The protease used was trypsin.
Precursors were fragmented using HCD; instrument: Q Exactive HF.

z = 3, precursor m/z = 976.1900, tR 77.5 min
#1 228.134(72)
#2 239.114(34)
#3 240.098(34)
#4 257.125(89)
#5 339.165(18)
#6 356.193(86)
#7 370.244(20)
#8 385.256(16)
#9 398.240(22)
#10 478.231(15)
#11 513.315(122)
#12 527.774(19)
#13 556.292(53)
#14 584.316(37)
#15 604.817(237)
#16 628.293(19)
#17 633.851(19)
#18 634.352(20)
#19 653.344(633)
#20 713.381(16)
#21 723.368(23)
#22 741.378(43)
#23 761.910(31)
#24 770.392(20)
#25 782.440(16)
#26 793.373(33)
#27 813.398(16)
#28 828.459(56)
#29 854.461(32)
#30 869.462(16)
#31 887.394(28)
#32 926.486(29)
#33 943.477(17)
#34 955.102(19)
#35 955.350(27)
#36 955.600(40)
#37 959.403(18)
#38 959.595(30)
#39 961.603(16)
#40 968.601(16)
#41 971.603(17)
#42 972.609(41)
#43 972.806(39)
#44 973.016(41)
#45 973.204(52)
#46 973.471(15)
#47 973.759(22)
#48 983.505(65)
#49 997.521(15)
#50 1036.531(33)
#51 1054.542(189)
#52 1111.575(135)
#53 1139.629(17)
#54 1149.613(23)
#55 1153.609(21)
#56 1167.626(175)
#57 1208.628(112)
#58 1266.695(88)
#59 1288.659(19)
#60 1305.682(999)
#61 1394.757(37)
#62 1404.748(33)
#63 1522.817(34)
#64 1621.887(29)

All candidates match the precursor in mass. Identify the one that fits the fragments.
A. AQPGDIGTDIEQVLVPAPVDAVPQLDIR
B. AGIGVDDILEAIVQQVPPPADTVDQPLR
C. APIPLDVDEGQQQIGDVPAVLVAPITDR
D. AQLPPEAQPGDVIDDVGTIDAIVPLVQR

AGIGVDDILEAIVQQVPPPADTVDQPLR, labeled B. How many b and y ions does each candidate match? 0 for A, 22 for B, 0 for C and 0 for D.

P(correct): 99%
Labelled peaks: 1305.682 -> y12; 653.344 -> y12++; 604.817 -> y11++; 1054.542 -> b11; 1167.626 -> b12; 1111.575 -> y10; 513.315 -> y4; 1208.628 -> y11; 257.125 -> internal QQ; 1266.695 -> b13; 356.193 -> internal VQQ; 228.134 -> internal VQ; 983.505 -> b10; 828.459 -> y7; 556.292 -> y10++; 741.378 -> b8; 1394.757 -> b14; 1522.817 -> b15; 1404.748 -> y13; 1036.531 -> b11-H2O; 854.461 -> b9; 1621.887 -> b16; 1149.613 -> b12-H2O; 723.368 -> b8-H2O; 398.240 -> b5; 370.244 -> a5; 628.293 -> b7; 1288.659 -> y12-NH3; 943.477 -> y8; 1139.629 -> a12; 385.256 -> y3; 713.381 -> a8; 478.231 -> internal PPPAD